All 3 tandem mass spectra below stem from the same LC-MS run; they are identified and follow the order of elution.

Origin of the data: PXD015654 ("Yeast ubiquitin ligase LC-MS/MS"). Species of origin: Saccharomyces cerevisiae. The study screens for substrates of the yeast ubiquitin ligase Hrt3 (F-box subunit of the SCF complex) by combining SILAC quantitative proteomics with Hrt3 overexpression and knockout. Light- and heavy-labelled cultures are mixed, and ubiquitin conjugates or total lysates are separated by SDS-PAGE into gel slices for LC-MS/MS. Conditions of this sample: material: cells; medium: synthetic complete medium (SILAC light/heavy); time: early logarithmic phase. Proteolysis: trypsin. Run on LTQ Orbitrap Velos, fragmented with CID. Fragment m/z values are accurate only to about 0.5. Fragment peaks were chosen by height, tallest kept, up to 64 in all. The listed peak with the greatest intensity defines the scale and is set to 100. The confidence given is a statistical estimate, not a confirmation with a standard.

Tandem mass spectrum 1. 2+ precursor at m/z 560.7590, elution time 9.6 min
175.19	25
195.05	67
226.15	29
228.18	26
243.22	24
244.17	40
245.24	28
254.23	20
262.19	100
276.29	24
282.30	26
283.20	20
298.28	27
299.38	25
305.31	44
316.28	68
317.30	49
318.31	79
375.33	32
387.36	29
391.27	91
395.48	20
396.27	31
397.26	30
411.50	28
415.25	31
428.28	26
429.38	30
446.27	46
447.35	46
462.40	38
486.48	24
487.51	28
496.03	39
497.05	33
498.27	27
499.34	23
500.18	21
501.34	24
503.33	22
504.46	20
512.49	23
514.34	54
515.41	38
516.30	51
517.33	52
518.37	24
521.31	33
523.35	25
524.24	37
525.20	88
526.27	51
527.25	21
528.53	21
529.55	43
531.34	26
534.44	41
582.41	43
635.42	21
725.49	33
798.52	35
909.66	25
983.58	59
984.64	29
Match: HGQSEWNEK[Label:13C(6)], 99%
Elemental formula: C41[13C]6H67N15O17; Error: -0.6 ppm; Cleavages seen: 6 of 8
What each peak is: y(2) = 282.30, y(3) = 396.27, y(4) = 582.41, y(6) = 798.52, y(8) = 983.58, b(2) = 195.05, b(6) = 725.49, b(3)-H2O = 305.31, y(8) iso1 = 984.64

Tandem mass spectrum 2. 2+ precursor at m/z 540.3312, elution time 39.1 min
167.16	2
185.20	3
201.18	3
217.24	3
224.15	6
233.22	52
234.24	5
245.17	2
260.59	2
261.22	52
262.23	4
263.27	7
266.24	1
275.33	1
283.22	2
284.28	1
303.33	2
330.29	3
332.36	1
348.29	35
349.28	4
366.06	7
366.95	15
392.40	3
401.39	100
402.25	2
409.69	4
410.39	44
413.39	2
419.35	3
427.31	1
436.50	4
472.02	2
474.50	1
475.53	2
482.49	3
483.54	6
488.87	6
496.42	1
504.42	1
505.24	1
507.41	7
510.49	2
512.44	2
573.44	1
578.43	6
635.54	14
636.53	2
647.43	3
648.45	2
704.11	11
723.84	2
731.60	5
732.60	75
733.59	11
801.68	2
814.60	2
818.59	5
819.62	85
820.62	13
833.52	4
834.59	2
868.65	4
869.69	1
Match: FLSPGAAGLIK[Label:13C(6)], 99%
Elemental formula: C45[13C]6H84N12O13; Error: -0.3 ppm; Cleavages seen: 6 of 10
What each peak is: y(4) = 436.50, y(5) = 507.41, y(6) = 578.43, y(7) = 635.54, y(8) = 732.60, y(8) 2+ = 366.95, y(9) = 819.62, y(9) 2+ = 410.39, b(2) = 261.22, b(3) = 348.29, b(6) = 573.44, y(4)-NH3 = 419.35, y(9)-H2O = 801.68, y(9)-H2O 2+ = 401.39, b(3)-H2O = 330.29, a(2) = 233.22, y(7) iso1 = 636.53, y(8) iso1 = 733.59, y(9) iso1 = 820.62

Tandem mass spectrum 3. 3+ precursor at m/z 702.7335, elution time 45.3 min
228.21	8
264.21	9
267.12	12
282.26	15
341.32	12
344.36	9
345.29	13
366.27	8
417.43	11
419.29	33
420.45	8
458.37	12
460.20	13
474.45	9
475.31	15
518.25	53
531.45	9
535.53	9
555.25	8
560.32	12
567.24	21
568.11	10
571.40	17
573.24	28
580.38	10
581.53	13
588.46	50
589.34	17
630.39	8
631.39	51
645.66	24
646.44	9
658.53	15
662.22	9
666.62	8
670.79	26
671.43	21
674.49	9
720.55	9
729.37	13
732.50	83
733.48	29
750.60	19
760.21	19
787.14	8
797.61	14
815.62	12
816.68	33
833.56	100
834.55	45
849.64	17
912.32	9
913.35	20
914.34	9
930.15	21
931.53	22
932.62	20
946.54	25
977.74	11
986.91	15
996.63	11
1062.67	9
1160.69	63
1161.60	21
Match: K[Label:13C(6)]LNLILDDGGDLTTLVHEK[Label:13C(6)], 99%
Elemental formula: C80[13C]12H156N24O31; Error: +0.7 ppm; Cleavages seen: 13 of 18
What each peak is: y(2) = 282.26, y(3) = 419.29, y(4) = 518.25, y(5) = 631.39, y(6) = 732.50, y(7) = 833.56, y(7) 2+ = 417.43, y(8) = 946.54, y(9) 2+ = 531.45, y(14) 2+ = 760.21, y(15) 2+ = 816.68, y(17) 2+ = 930.15, y(18) 2+ = 986.91, b(4) = 475.31, b(8) = 931.53, b(11) = 1160.69, b(17) 2+ = 913.35, y(2)-H2O = 264.21, b(3)-NH3 = 345.29, b(4)-NH3 = 458.37, b(5)-NH3 = 571.40, b(5) or y(11) 2+ = 588.46, b(18) 2+ or y(18)-H2O 2+ = 977.74, y(3) iso1 = 420.45, y(6) iso1 = 733.48, y(7) iso1 = 834.55, b(11) iso1 = 1161.60